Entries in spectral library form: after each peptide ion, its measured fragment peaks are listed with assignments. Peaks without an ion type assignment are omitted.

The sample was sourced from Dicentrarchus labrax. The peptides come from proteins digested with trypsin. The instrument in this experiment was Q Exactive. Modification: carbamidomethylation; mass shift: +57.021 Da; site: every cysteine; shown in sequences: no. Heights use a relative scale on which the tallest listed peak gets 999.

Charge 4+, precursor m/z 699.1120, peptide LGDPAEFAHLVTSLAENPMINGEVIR
201.0868	137	internal AE
201.1054	180	internal PM-CO
201.1233	59	internal VT
226.0819	86	internal EN-H2O
229.1006	213	internal PM
244.0925	97	internal EN
286.1390	185	b3
288.2027	47	y2
298.1394	63	internal PAE
302.1698	34	internal TSL
315.1298	66	internal AEN
387.2708	82	y3
400.1815	39	internal NGEV
456.2286	35	internal NPMI
514.7802	154	y9^2
516.3134	41	y4
573.3350	337	y5
575.8011	37	b11^2
583.2714	40	b6
653.3036	74	internal PAEFAH
660.8316	72	b13-H2O^2
669.3713	38	y6-H2O
669.8404	42	b13^2
670.3489	143	y6-NH3
687.3777	772	y6
717.3759	40	b14-H2O^2
726.3774	68	b14^2
761.8975	65	b15^2
783.4375	55	y7-NH3
800.4610	999	y7
931.5031	245	y8
938.4360	50	b9
1011.5302	39	y9-NH3
1028.5541	550	y9
1097.5723	44	y20-NH3^2
1150.5896	99	b11
1320.6556	78	b13-H2O
1338.6599	52	b13
How sure: high